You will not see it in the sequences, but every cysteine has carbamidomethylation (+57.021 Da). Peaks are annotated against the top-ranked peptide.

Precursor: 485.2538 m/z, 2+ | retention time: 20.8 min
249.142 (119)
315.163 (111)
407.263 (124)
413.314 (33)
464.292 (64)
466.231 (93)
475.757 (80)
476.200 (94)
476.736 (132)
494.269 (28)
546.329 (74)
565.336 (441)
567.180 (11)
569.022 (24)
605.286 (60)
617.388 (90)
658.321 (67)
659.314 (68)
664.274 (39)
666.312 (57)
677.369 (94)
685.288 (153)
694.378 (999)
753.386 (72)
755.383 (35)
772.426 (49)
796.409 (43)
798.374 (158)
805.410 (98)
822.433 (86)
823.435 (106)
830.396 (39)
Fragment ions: 407.263 is y3+ | 464.292 is y4+ | 565.336 is y5+ | 694.378 is y6+ | 822.433 is y7+ | 805.410 is y7-NH3+ | 658.321 is b6-H2O+ | 659.314 is b6-NH3+ | 476.736 is precursor-NH3++
Leading candidate: FQETGIFK, 0.99
Formula: C46H68N10O13
Explained intensity: 56%
Measured neutral mass: 968.493 Da

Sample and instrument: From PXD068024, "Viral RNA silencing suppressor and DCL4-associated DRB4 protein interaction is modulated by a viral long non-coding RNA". Sample origin: Nicotiana benthamiana. For digestion, trypsin was used.